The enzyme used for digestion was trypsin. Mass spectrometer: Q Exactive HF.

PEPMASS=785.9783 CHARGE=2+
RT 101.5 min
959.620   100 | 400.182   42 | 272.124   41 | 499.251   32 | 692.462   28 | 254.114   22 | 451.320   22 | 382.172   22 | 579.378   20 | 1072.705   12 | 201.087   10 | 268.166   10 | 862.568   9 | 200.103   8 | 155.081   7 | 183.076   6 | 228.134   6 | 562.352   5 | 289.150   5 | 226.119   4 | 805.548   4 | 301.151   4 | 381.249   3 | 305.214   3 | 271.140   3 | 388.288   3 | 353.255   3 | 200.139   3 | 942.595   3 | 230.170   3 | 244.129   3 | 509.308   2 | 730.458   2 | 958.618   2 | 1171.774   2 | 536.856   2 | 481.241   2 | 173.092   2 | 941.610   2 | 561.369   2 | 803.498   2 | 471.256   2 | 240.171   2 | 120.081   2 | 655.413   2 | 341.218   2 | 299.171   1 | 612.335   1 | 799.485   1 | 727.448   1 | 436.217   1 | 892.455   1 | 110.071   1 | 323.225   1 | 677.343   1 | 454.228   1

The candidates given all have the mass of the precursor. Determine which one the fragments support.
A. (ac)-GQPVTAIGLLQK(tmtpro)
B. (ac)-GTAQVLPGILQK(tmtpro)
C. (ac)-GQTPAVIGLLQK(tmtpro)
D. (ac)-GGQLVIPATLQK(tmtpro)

The answer is (ac)-GTAQVLPGILQK(tmtpro), option B. b and y ions matched to peaks: 5 for A, 14 for B, 5 for C and 3 for D.

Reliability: 0.99
Marked peaks: {"y1": 451.320, "y2": 579.378, "y3": 692.462, "y4": 805.548, "y5": 862.568, "y6": 959.620, "y7": 1072.705, "y7++": 536.856, "y8": 1171.774, "b2": 201.087, "b3": 272.124, "b4": 400.182, "b5": 499.251, "b6": 612.335, "y2-H2O": 561.369, "y2-NH3": 562.352, "y6-NH3": 942.595, "b2-H2O": 183.076, "b3-H2O": 254.114, "b4-H2O": 382.172, "b5-H2O": 481.241, "a2": 173.092, "a3": 244.129, "a5": 471.256, "internal PG": 155.081, "internal AQ": 200.103, "internal QV-CO": 200.139, "internal QV": 228.134, "internal LPG": 268.166, "internal AQV": 299.171, "internal TAQ": 301.151, "internal QVL": 341.218, "internal LPGI": 381.249, "internal PGILQ": 509.308, "tag ion": 305.214}